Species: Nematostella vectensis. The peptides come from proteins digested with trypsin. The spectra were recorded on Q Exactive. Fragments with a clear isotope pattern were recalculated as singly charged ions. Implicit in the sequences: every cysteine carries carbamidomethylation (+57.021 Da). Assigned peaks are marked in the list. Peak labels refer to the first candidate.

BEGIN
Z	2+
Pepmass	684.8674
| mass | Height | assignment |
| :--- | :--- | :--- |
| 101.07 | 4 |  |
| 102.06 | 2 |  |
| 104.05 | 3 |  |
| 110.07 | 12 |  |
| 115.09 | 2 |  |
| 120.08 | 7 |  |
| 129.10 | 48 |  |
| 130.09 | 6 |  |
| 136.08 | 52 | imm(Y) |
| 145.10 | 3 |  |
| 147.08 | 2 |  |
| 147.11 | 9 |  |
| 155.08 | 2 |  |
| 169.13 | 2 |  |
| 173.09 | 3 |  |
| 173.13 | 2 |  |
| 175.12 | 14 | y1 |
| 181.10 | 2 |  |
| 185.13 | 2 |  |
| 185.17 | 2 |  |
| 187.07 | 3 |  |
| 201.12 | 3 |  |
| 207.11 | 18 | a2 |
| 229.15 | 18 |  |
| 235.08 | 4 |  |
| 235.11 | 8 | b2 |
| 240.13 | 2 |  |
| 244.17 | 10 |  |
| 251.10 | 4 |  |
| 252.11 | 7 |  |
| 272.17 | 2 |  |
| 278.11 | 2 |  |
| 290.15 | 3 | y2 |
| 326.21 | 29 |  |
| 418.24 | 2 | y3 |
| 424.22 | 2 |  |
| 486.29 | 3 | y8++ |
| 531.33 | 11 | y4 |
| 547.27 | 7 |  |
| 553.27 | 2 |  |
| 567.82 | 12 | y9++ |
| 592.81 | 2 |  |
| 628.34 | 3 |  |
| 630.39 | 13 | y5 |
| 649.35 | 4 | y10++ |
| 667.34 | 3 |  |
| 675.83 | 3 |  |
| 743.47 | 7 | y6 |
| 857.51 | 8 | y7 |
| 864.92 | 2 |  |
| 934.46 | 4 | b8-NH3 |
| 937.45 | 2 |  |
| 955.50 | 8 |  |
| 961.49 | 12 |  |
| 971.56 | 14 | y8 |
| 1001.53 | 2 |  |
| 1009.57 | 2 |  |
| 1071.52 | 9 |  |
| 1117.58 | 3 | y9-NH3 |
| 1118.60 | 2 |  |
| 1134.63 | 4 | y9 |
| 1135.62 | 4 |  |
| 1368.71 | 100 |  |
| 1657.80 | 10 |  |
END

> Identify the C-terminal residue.
Arginine, written R.

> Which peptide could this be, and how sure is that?
- AYYNNLVLKDR [almost certain]

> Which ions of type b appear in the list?
b2.